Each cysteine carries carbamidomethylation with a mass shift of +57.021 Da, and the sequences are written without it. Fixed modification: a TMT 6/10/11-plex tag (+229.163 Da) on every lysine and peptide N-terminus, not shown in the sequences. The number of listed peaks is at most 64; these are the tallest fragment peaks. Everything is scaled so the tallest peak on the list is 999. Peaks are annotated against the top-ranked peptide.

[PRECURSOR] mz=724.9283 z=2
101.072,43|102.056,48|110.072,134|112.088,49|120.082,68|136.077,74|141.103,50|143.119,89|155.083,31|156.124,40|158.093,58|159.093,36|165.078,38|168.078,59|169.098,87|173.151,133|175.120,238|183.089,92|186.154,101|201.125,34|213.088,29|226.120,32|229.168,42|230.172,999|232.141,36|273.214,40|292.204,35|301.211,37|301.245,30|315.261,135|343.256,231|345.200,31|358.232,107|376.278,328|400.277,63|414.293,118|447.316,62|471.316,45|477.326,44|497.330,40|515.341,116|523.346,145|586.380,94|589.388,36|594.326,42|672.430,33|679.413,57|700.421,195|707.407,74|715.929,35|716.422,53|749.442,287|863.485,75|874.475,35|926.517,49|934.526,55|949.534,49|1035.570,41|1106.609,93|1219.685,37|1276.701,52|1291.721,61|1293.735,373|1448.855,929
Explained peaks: E immonium 102.056, F immonium 120.082, whole tag 230.172, a1 315.261, b1 343.256, y1 376.278, b2 414.293, b3-H2O 497.330, b3 515.341, y2 523.346, b4 586.380, a5 672.430, b5 700.421, p-H2O^2 715.929, p-NH3^2 716.422, y4 749.442, y5 863.485, b7 926.517, y6 934.526, y7 1035.570, y8 1106.609, p 1448.855
Peptide: LATANPEFK
Posterior probability: 99%
Also possible: none
PTMs: only the fixed ones; Error: -1.4 ppm; Explained intensity: 60%; Bond coverage: 7 of 8; Termini: one end was not made by the enzyme; Order not shown by the fragments: P6-E7

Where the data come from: Sample species: Cupriavidus necator H16. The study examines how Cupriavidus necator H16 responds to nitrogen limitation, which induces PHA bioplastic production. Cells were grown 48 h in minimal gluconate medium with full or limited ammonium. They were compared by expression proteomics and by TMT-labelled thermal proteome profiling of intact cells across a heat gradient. Recorded for this sample: strain: H16; material: cells. Proteolysis: trypsin. Measurements were performed with Q Exactive as the instrument. These are deconvoluted peaks, so an ion of higher charge, the precursor included, can appear at its 1+ m/z.